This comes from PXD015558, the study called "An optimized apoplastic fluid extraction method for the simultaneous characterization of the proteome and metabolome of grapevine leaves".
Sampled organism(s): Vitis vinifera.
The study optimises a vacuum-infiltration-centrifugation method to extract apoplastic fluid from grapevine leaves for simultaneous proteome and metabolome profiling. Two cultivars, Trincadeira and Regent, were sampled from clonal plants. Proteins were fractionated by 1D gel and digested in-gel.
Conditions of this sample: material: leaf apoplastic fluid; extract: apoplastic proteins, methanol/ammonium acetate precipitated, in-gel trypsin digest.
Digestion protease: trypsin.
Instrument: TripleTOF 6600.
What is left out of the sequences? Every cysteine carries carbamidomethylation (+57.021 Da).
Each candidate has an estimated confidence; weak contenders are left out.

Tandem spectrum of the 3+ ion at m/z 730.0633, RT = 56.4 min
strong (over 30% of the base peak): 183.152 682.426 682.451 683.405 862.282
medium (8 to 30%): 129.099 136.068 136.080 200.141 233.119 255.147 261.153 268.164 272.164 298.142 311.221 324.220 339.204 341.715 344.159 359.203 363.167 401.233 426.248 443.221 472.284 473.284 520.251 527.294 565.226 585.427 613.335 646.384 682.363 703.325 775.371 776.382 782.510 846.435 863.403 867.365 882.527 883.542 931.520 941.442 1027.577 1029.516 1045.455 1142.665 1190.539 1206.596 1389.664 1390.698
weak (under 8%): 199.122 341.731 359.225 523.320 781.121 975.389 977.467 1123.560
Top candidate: IAPGLASSFDSPYTVPIISPR
Probability: 90%
Chemical formula: C101H158N24O30
Calculated mass: 2187.1576 Da
Precursor error: +4.8 ppm
Backbone bonds with an ion: 8 of 20
Precursor neutral mass: 2187.168 Da
Annotation:
| m/z | ion |
|---|---|
| 272.164 | y2 |
| 359.203 | y3 |
| 472.284 | y4 |
| 682.426 | y6 |
| 341.715 | y6++ |
| 882.527 | y8 |
| 1142.665 | y10 |
| 339.204 | b4 |
| 523.320 | b6 |
| 255.147 | y2-NH3 |
| 1027.577 | y9-H2O |
| 1029.516 | y20-NH3++ |
| 941.442 | b10-H2O |
| 1389.664 | b14-H2O |
| 268.164 | internal PGL |
| 883.542 | y8 isotope |